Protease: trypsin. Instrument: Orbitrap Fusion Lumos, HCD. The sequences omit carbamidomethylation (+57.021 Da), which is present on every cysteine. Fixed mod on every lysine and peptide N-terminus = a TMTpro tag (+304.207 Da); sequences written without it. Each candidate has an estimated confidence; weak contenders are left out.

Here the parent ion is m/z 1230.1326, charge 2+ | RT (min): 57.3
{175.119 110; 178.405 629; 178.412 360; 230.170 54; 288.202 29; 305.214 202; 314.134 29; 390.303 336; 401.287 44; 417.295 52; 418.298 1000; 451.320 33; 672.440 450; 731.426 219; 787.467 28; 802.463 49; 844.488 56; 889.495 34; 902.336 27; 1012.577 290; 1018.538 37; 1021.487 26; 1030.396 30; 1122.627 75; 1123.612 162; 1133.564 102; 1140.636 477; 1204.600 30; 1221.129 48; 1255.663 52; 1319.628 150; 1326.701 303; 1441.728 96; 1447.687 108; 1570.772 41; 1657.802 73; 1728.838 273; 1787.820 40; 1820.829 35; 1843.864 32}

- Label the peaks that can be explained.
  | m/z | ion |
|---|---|
| 175.12 | y1 |
| 288.20 | y2 |
| 305.21 | tag ion |
| 314.13 | internal PTD |
| 390.30 | a1 |
| 401.29 | y3 |
| 418.30 | b1 |
| 672.44 | y6 |
| 731.43 | b4 |
| 787.47 | y7 |
| 802.46 | b5 |
| 844.49 | y8 |
| 889.50 | b6 |
| 1012.58 | y10 |
| 1018.54 | b7 |
| 1021.49 | y20++ |
| 1122.63 | y11-H2O |
| 1123.61 | y11-NH3 |
| 1133.56 | b8 |
| 1140.64 | y11 |
| 1204.60 | b9 |
| 1221.13 | precursor-H2O++ |
| 1255.66 | y12 |
| 1319.63 | b10 |
| 1326.70 | y13 |
| 1441.73 | y14 |
| 1447.69 | b11 |
| 1570.77 | y15 |
| 1657.80 | y16 |
| 1728.84 | y17 |
| 1787.82 | b15 |
| 1843.86 | y18 |

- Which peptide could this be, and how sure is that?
  - LPTDASEDADQPAGDSAILLR (99%)

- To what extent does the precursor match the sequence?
  Error in ppm: -0.2 (calculated m/z 1230.1329).

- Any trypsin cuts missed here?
  No.

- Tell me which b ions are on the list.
  b1, b4, b5, b6, b7, b8, b9, b10, b11 and b15.

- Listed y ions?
  y1, y2, y3, y6, y7, y8, y10, y11, y12, y13, y14, y15, y16, y17, y18 and y20.